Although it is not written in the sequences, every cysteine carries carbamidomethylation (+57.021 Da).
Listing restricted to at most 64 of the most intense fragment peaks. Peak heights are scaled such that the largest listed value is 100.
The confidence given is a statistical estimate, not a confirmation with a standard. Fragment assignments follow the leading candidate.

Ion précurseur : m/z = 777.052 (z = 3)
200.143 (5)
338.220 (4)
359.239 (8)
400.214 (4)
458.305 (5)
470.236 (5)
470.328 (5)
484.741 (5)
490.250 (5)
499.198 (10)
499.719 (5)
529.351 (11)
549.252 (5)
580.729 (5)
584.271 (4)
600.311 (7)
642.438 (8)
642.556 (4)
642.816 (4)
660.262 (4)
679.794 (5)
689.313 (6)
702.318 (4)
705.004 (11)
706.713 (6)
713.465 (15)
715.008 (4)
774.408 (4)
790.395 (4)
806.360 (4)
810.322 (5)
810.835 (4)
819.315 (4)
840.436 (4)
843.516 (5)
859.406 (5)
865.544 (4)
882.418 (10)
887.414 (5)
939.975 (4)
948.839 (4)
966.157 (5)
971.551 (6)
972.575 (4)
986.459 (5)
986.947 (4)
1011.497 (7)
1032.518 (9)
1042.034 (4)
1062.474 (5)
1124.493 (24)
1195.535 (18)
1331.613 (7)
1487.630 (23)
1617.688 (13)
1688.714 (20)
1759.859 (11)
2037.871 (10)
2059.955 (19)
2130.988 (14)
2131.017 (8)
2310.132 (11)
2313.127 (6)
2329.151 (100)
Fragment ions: 359.239 [y_3 +LAR]; 458.305 [y_4 +V]; 529.351 [y_5 +A]; 642.438 [y_6 +L]; 713.465 [y_7 +A]; 971.551 [y_9 +EE]; 1759.859 [y_15]; 2059.955 [y_17 +YH]; 2130.988 [y_18 +A]; 1124.493 [b_9]; 1195.535 [b_10 +A]; 679.794 [b_11 2+ +Y]; 1487.630 [b_12 +E]
Leading candidate: VVAYHCQHEAYEEALAVLAR
Estimated probability: 99%
Mods: only the fixed ones
Molecular formula: C103H157N29O31S
Calculated mass: 2328.1321 Da
From protein: Vacuolar protein sorting-associated protein 18 homolog (Vps18, Q8R307)
Location: 569-588
Precursor neutral mass: 2328.134 Da
Stretches of unproven order: Y4-H5, C6-E9, L18-R20

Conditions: The sample was prepared from Mus musculus. The sample: material: sperm from caudal epididymis; time: 8 weeks old; multiplexed genotypes: Tmem232 knockout and wild type. The enzyme used for digestion was trypsin. MS instrument: timsTOF Pro. Processing: isotope clusters collapsed and converted to charge 1; other peaks left as measured.